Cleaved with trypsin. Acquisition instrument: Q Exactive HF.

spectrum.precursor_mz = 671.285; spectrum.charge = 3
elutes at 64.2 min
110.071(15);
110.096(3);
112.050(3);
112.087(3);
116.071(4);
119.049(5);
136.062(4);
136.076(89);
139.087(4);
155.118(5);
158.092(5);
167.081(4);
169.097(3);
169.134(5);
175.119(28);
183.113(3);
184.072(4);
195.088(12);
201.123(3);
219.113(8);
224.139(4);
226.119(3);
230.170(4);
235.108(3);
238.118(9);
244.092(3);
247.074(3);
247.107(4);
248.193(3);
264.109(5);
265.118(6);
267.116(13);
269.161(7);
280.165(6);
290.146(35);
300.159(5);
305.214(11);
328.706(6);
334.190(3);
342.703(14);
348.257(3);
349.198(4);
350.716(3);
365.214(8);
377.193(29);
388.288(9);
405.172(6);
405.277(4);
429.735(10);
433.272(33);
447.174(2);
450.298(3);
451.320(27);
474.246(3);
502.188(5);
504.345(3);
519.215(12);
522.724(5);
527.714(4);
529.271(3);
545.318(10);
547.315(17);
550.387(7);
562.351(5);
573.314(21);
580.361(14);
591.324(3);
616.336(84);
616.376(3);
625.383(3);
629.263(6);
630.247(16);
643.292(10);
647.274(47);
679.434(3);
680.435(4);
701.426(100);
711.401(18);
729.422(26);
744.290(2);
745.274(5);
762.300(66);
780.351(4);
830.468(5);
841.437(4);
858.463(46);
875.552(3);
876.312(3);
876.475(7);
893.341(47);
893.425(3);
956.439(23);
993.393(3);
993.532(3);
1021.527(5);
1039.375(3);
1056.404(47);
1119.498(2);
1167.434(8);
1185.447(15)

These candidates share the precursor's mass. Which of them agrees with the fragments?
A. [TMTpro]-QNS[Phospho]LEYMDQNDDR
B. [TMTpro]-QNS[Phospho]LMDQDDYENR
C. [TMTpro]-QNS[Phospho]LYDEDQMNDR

[TMTpro]-QNS[Phospho]LEYMDQNDDR (A). Count of matched b and y ions: 14 for A, 5 for B and 5 for C.

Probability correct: 0.99
Peaks accounted for: 175.12 = y1+ | 290.15 = y2+ | 405.17 = y3+ | 519.22 = y4+ | 647.27 = y5+ | 762.30 = y6+ | 893.34 = y7+ | 447.17 = y7++ | 1056.40 = y8+ | 1185.45 = y9+ | 433.27 = b1+ | 547.32 = b2+ | 956.44 = b5+ | 1119.50 = b6+ | 158.09 = y1-NH3+ | 502.19 = y4-NH3+ | 629.26 = y5-H2O+ | 630.25 = y5-NH3+ | 744.29 = y6-H2O+ | 745.27 = y6-NH3+ | 876.31 = y7-NH3+ | 1039.38 = y8-NH3+ | 1167.43 = y9-H2O+ | 616.34 = b3-H3PO4+ | 729.42 = b4-H3PO4+ | 858.46 = b5-H3PO4+ | 1021.53 = b6-H3PO4+ | 405.28 = a1+ | 244.09 = int(DQ) | 247.07 = int(MD) | 112.09 = R-NH3 immonium | 136.08 = Y immonium | 305.21 = tag ion